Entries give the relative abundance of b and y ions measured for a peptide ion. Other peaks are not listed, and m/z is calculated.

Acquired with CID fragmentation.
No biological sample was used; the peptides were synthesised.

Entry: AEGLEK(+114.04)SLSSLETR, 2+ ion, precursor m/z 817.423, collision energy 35
<peaks>
peak_mz: 892.473, RelativeIntensity: 999, ann: y8
peak_mz: 692.357, RelativeIntensity: 759, ann: y6
peak_mz: 717.383, RelativeIntensity: 430, ann: y12 2+
peak_mz: 1134.611, RelativeIntensity: 420, ann: y9
peak_mz: 605.325, RelativeIntensity: 400, ann: y5
peak_mz: 742.373, RelativeIntensity: 380, ann: b6
peak_mz: 805.441, RelativeIntensity: 260, ann: y7
peak_mz: 942.489, RelativeIntensity: 240, ann: b8
peak_mz: 1263.654, RelativeIntensity: 200, ann: y10
peak_mz: 276.167, RelativeIntensity: 170, ann: y2
peak_mz: 405.209, RelativeIntensity: 170, ann: y3
peak_mz: 1029.521, RelativeIntensity: 170, ann: b9
peak_mz: 518.293, RelativeIntensity: 140, ann: y4
peak_mz: 1358.680, RelativeIntensity: 120, ann: b12
peak_mz: 1229.637, RelativeIntensity: 110, ann: b11
peak_mz: 1116.553, RelativeIntensity: 90, ann: b10
peak_mz: 688.873, RelativeIntensity: 70, ann: y11 2+
peak_mz: 829.405, RelativeIntensity: 70, ann: b7
peak_mz: 567.809, RelativeIntensity: 60, ann: y9 2+
peak_mz: 632.331, RelativeIntensity: 60, ann: y10 2+
peak_mz: 500.235, RelativeIntensity: 50, ann: b5
peak_mz: 258.108, RelativeIntensity: 40, ann: b3
peak_mz: 1459.728, RelativeIntensity: 40, ann: b13
peak_mz: 371.193, RelativeIntensity: 30, ann: b4
peak_mz: 471.748, RelativeIntensity: 30, ann: b8 2+
peak_mz: 781.905, RelativeIntensity: 30, ann: y13 2+
peak_mz: 679.844, RelativeIntensity: 20, ann: b12 2+
peak_mz: 1433.759, RelativeIntensity: 20, ann: y12
peak_mz: 558.780, RelativeIntensity: 10, ann: b10 2+
peak_mz: 615.322, RelativeIntensity: 10, ann: b11 2+
peak_mz: 730.367, RelativeIntensity: 10, ann: b13 2+
</peaks>

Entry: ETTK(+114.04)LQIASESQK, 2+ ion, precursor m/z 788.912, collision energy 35
<peaks>
peak_mz: 649.315, RelativeIntensity: 999, ann: y6
peak_mz: 762.399, RelativeIntensity: 889, ann: y7
peak_mz: 578.278, RelativeIntensity: 669, ann: y5
peak_mz: 890.458, RelativeIntensity: 599, ann: y8
peak_mz: 1003.542, RelativeIntensity: 529, ann: y9
peak_mz: 673.867, RelativeIntensity: 320, ann: y11 2+
peak_mz: 724.391, RelativeIntensity: 260, ann: y12 2+
peak_mz: 362.203, RelativeIntensity: 240, ann: y3
peak_mz: 928.510, RelativeIntensity: 240, ann: b7
peak_mz: 999.547, RelativeIntensity: 220, ann: b8
peak_mz: 623.344, RelativeIntensity: 180, ann: y10 2+
peak_mz: 687.367, RelativeIntensity: 160, ann: b5
peak_mz: 651.830, RelativeIntensity: 150, ann: b11 2+
peak_mz: 491.246, RelativeIntensity: 120, ann: y4
peak_mz: 815.426, RelativeIntensity: 80, ann: b6
peak_mz: 715.860, RelativeIntensity: 70, ann: b12 2+
peak_mz: 1215.622, RelativeIntensity: 70, ann: b10
peak_mz: 574.283, RelativeIntensity: 60, ann: b4
peak_mz: 1302.654, RelativeIntensity: 50, ann: b11
peak_mz: 1430.712, RelativeIntensity: 50, ann: b12
peak_mz: 332.145, RelativeIntensity: 40, ann: b3
peak_mz: 502.275, RelativeIntensity: 40, ann: y9 2+
peak_mz: 1086.579, RelativeIntensity: 40, ann: b9
peak_mz: 275.171, RelativeIntensity: 30, ann: y2
peak_mz: 1245.680, RelativeIntensity: 30, ann: y10
peak_mz: 608.314, RelativeIntensity: 20, ann: b10 2+
peak_mz: 1346.727, RelativeIntensity: 20, ann: y11
peak_mz: 500.277, RelativeIntensity: 10, ann: b8 2+
</peaks>

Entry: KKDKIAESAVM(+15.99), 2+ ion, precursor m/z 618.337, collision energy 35
<peaks>
peak_mz: 535.814, RelativeIntensity: 999, ann: b10 2+
peak_mz: 1070.620, RelativeIntensity: 571, ann: b10
peak_mz: 554.289, RelativeIntensity: 428, ann: y10 2+
peak_mz: 552.233, RelativeIntensity: 321, ann: y5
peak_mz: 813.483, RelativeIntensity: 321, ann: b7
peak_mz: 971.552, RelativeIntensity: 214, ann: b9
peak_mz: 486.280, RelativeIntensity: 178, ann: b9 2+
peak_mz: 265.122, RelativeIntensity: 143, ann: y2
peak_mz: 423.191, RelativeIntensity: 143, ann: y4
peak_mz: 684.440, RelativeIntensity: 143, ann: b6
peak_mz: 979.477, RelativeIntensity: 143, ann: y9
peak_mz: 500.319, RelativeIntensity: 107, ann: b4
peak_mz: 864.450, RelativeIntensity: 107, ann: y8
peak_mz: 1107.571, RelativeIntensity: 107, ann: y10
peak_mz: 372.224, RelativeIntensity: 71, ann: b3
peak_mz: 736.355, RelativeIntensity: 71, ann: y7
peak_mz: 900.515, RelativeIntensity: 71, ann: b8
peak_mz: 257.197, RelativeIntensity: 36, ann: b2
peak_mz: 336.159, RelativeIntensity: 36, ann: y3
</peaks>

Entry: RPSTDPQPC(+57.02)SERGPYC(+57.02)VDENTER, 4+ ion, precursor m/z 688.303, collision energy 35
<peaks>
peak_mz: 656.944, RelativeIntensity: 999, ann: y16 3+
peak_mz: 984.912, RelativeIntensity: 699, ann: y16 2+
peak_mz: 782.379, RelativeIntensity: 290, ann: b7
peak_mz: 557.268, RelativeIntensity: 270, ann: b5
peak_mz: 731.981, RelativeIntensity: 240, ann: y18 3+
peak_mz: 391.693, RelativeIntensity: 150, ann: b7 2+
peak_mz: 783.360, RelativeIntensity: 110, ann: b14 2+
peak_mz: 763.322, RelativeIntensity: 70, ann: y6
peak_mz: 856.371, RelativeIntensity: 70, ann: y14 2+
peak_mz: 630.274, RelativeIntensity: 60, ann: b16 3+
peak_mz: 670.283, RelativeIntensity: 50, ann: y11 2+
peak_mz: 944.907, RelativeIntensity: 40, ann: b16 2+
peak_mz: 648.295, RelativeIntensity: 30, ann: y5
peak_mz: 862.390, RelativeIntensity: 30, ann: y7
peak_mz: 936.386, RelativeIntensity: 30, ann: y15 2+
peak_mz: 327.664, RelativeIntensity: 20, ann: b6 2+
peak_mz: 519.252, RelativeIntensity: 20, ann: y4
peak_mz: 520.235, RelativeIntensity: 20, ann: b9 2+
peak_mz: 624.593, RelativeIntensity: 20, ann: y15 3+
peak_mz: 654.321, RelativeIntensity: 20, ann: b6
peak_mz: 663.297, RelativeIntensity: 20, ann: b17 3+
peak_mz: 864.892, RelativeIntensity: 20, ann: b15 2+
peak_mz: 865.368, RelativeIntensity: 20, ann: y22 3+
peak_mz: 382.164, RelativeIntensity: 10, ann: y6 2+
peak_mz: 511.714, RelativeIntensity: 10, ann: y8 2+
peak_mz: 576.930, RelativeIntensity: 10, ann: b15 3+
peak_mz: 812.855, RelativeIntensity: 10, ann: y13 2+
peak_mz: 816.350, RelativeIntensity: 10, ann: b21 3+
peak_mz: 994.441, RelativeIntensity: 10, ann: b17 2+
</peaks>

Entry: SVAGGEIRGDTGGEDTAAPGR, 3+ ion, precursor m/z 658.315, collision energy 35
<peaks>
peak_mz: 893.919, RelativeIntensity: 999, ann: y19 2+
peak_mz: 858.401, RelativeIntensity: 290, ann: y18 2+
peak_mz: 400.230, RelativeIntensity: 250, ann: y4
peak_mz: 822.877, RelativeIntensity: 230, ann: b18 2+
peak_mz: 751.840, RelativeIntensity: 220, ann: b16 2+
peak_mz: 787.358, RelativeIntensity: 210, ann: b17 2+
peak_mz: 471.267, RelativeIntensity: 190, ann: y5
peak_mz: 329.193, RelativeIntensity: 180, ann: y3
peak_mz: 643.802, RelativeIntensity: 140, ann: b14 2+
peak_mz: 701.316, RelativeIntensity: 130, ann: b15 2+
peak_mz: 687.342, RelativeIntensity: 120, ann: y7
peak_mz: 829.890, RelativeIntensity: 110, ann: y17 2+
peak_mz: 572.315, RelativeIntensity: 100, ann: y6
peak_mz: 736.858, RelativeIntensity: 80, ann: y15 2+
peak_mz: 680.316, RelativeIntensity: 50, ann: y14 2+
peak_mz: 522.259, RelativeIntensity: 40, ann: b11 2+
peak_mz: 550.770, RelativeIntensity: 40, ann: b12 2+
peak_mz: 573.755, RelativeIntensity: 40, ann: y12 2+
peak_mz: 770.416, RelativeIntensity: 40, ann: b8
peak_mz: 258.145, RelativeIntensity: 30, ann: b3
peak_mz: 602.265, RelativeIntensity: 30, ann: y13 2+
peak_mz: 614.314, RelativeIntensity: 30, ann: b7
peak_mz: 930.428, RelativeIntensity: 30, ann: y10
peak_mz: 942.464, RelativeIntensity: 30, ann: b10
peak_mz: 501.230, RelativeIntensity: 20, ann: b6
peak_mz: 516.241, RelativeIntensity: 20, ann: y11 2+
peak_mz: 579.281, RelativeIntensity: 20, ann: b13 2+
peak_mz: 801.379, RelativeIntensity: 20, ann: y16 2+
peak_mz: 816.385, RelativeIntensity: 20, ann: y8
peak_mz: 873.406, RelativeIntensity: 20, ann: y9
peak_mz: 1043.512, RelativeIntensity: 20, ann: b11
peak_mz: 1100.533, RelativeIntensity: 20, ann: b12
peak_mz: 286.661, RelativeIntensity: 10, ann: y6 2+
peak_mz: 315.166, RelativeIntensity: 10, ann: b4
peak_mz: 943.454, RelativeIntensity: 10, ann: y20 2+
peak_mz: 1031.475, RelativeIntensity: 10, ann: y11
</peaks>

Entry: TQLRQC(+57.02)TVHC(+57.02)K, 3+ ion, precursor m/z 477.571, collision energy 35
<peaks>
peak_mz: 601.300, RelativeIntensity: 999, ann: y9 2+
peak_mz: 444.202, RelativeIntensity: 150, ann: y3
peak_mz: 230.114, RelativeIntensity: 110, ann: b2
peak_mz: 544.758, RelativeIntensity: 90, ann: y8 2+
peak_mz: 665.329, RelativeIntensity: 80, ann: y10 2+
peak_mz: 543.271, RelativeIntensity: 70, ann: y4
peak_mz: 307.143, RelativeIntensity: 60, ann: y2
peak_mz: 642.800, RelativeIntensity: 50, ann: b10 2+
peak_mz: 644.318, RelativeIntensity: 50, ann: y5
peak_mz: 562.785, RelativeIntensity: 40, ann: b9 2+
peak_mz: 322.663, RelativeIntensity: 20, ann: y5 2+
peak_mz: 394.198, RelativeIntensity: 20, ann: b6 2+
peak_mz: 402.678, RelativeIntensity: 20, ann: y6 2+
peak_mz: 272.139, RelativeIntensity: 10, ann: y4 2+
peak_mz: 314.182, RelativeIntensity: 10, ann: b5 2+
peak_mz: 343.198, RelativeIntensity: 10, ann: b3
peak_mz: 499.299, RelativeIntensity: 10, ann: b4
peak_mz: 627.357, RelativeIntensity: 10, ann: b5
peak_mz: 987.504, RelativeIntensity: 10, ann: b8
</peaks>

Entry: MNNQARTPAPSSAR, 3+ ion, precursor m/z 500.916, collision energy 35
<peaks>
peak_mz: 628.329, RelativeIntensity: 999, ann: y12 2+
peak_mz: 685.363, RelativeIntensity: 939, ann: y7
peak_mz: 517.273, RelativeIntensity: 909, ann: y5
peak_mz: 492.738, RelativeIntensity: 430, ann: b9 2+
peak_mz: 259.140, RelativeIntensity: 390, ann: y5 2+
peak_mz: 571.307, RelativeIntensity: 350, ann: y11 2+
peak_mz: 471.759, RelativeIntensity: 200, ann: y9 2+
peak_mz: 507.278, RelativeIntensity: 190, ann: y10 2+
peak_mz: 343.185, RelativeIntensity: 180, ann: y7 2+
peak_mz: 408.693, RelativeIntensity: 170, ann: b7 2+
peak_mz: 246.156, RelativeIntensity: 150, ann: y2
peak_mz: 420.220, RelativeIntensity: 130, ann: y4
peak_mz: 488.192, RelativeIntensity: 120, ann: b4
peak_mz: 588.310, RelativeIntensity: 100, ann: y6
peak_mz: 816.378, RelativeIntensity: 100, ann: b7
peak_mz: 984.468, RelativeIntensity: 100, ann: b9
peak_mz: 457.219, RelativeIntensity: 90, ann: b8 2+
peak_mz: 358.169, RelativeIntensity: 70, ann: b6 2+
peak_mz: 786.410, RelativeIntensity: 60, ann: y8
peak_mz: 393.709, RelativeIntensity: 50, ann: y8 2+
peak_mz: 333.188, RelativeIntensity: 40, ann: y3
peak_mz: 360.134, RelativeIntensity: 40, ann: b3
peak_mz: 559.229, RelativeIntensity: 40, ann: b5
peak_mz: 663.815, RelativeIntensity: 30, ann: b13 2+
peak_mz: 715.330, RelativeIntensity: 30, ann: b6
peak_mz: 175.119, RelativeIntensity: 20, ann: y1
peak_mz: 541.264, RelativeIntensity: 20, ann: b10 2+
peak_mz: 584.780, RelativeIntensity: 10, ann: b11 2+
</peaks>

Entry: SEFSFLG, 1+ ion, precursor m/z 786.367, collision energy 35
<peaks>
peak_mz: 711.335, RelativeIntensity: 999, ann: b6
peak_mz: 598.251, RelativeIntensity: 270, ann: b5
peak_mz: 570.292, RelativeIntensity: 120, ann: y5
peak_mz: 364.150, RelativeIntensity: 100, ann: b3
peak_mz: 451.182, RelativeIntensity: 30, ann: b4
peak_mz: 423.224, RelativeIntensity: 20, ann: y4
</peaks>